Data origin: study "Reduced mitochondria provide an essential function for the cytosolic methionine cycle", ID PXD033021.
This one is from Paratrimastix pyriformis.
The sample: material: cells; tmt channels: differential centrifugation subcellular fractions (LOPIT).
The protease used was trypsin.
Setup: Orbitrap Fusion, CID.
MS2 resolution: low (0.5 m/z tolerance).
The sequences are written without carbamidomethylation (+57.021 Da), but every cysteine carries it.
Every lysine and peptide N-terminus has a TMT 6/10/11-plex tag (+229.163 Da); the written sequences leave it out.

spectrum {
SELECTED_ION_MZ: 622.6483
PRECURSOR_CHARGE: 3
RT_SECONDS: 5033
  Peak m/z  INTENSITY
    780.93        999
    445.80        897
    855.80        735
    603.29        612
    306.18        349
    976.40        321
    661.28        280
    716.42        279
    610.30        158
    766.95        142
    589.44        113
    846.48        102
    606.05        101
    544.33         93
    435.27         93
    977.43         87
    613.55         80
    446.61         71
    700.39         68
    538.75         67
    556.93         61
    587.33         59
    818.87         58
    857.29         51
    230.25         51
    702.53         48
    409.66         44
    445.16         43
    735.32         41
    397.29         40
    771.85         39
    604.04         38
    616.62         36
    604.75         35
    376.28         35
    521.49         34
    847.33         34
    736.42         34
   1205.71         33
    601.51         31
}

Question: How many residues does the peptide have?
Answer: It contains 11 residues.

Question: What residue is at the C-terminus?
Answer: The residue is arginine (R).

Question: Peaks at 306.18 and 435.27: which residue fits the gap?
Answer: They sit 129.09 apart, and that matches glutamate (E) (residue mass 129.04).

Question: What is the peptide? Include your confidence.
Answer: GMKDWEPEEMR
Match confidence: 99%

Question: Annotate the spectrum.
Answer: y2 at 306.18; y3 at 435.27; y5 at 661.28; y7 at 976.40; b4++ at 445.80; b5++ at 538.75; b6 at 1205.71; b6++ at 603.29; b8++ at 716.42; b9++ at 780.93; b10++ at 846.48; b9-H2O++ at 771.85; y7 M+1 at 977.43

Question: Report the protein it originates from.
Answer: Histidine ammonia-lyase (PAPYR_117, A0ABQ8UWS1), residues 596 to 606.

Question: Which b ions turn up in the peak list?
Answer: b4, b5, b6, b8, b9 and b10.